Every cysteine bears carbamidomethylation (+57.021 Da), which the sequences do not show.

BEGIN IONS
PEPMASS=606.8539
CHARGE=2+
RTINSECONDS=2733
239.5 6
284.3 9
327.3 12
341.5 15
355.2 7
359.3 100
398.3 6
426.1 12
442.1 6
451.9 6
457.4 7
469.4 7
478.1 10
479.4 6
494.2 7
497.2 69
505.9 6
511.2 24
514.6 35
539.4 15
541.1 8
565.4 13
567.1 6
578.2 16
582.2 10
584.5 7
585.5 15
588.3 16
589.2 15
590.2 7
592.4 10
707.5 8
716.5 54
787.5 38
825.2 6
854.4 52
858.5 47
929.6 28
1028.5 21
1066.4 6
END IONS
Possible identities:
- LAVAAALPFPDK | 99%
Error: +1.5 ppm
Explained intensity: 66%
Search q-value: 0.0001
Neutral mass: 1211.693 Da
Residues whose order the peaks leave open: L1-A2, L7-P8, P10-K12
Annotation: b3+ at 284.3, a4+ at 327.3, b4+ at 355.2, y3+ at 359.3, a5+ at 398.3, a6+ at 469.4, b6-H2O+ at 479.4, b6+ at 497.2, y10-H2O++ at 505.9, y5-H2O+ at 585.5, b7-H2O+ at 592.4, b8+ at 707.5, y6+ at 716.5, y7+ at 787.5, b9+ at 854.4, y8+ at 858.5, y9+ at 929.6, y10+ at 1028.5

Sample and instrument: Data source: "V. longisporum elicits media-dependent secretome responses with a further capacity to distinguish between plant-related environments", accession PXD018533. The analysed material came from Verticillium longisporum. Recorded for this sample: strain: Vl43; material: culture supernatant (exoproteome); medium: simulated xylem medium; time: 4 days in test medium after 4 days pre-culture. Proteins were subjected to digestion with trypsin. Fragmentation: CID; instrument: LTQ Orbitrap Velos. Fragments were measured at unit resolution, so match them within 0.5 m/z.